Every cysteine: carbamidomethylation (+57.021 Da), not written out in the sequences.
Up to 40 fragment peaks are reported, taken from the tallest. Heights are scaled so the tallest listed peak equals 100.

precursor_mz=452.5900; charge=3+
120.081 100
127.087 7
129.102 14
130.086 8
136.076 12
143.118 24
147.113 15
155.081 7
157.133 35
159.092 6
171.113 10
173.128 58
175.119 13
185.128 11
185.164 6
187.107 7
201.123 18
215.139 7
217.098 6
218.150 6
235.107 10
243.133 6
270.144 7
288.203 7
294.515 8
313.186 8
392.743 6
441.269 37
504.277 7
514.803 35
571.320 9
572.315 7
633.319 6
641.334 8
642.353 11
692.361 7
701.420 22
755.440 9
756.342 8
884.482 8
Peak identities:
157.133 a2+
201.123 y2-NH3+
147.113 y1+
129.102 y1-H2O+
185.128 b2+
642.353 y6+
755.440 y7+
130.086 y1-NH3+
884.482 y8+
218.150 y2+
Best hit: ALSSLELSSHLAK
How sure: 99%
Formula: C59H102N16O20; Backbone bonds with an ion: 6 of 12; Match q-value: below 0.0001; Residues the ladder does not order: A1-L2, S3-L5, S8-L11

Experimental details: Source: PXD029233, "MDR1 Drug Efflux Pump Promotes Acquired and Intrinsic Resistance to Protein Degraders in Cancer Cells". Taxonomy: Homo sapiens. Sample details: strain: SUM159; material: cancer cells; resistance: MZ1-resistant; extract: total proteome. Digestion: trypsin. The spectra were recorded with HCD fragmentation.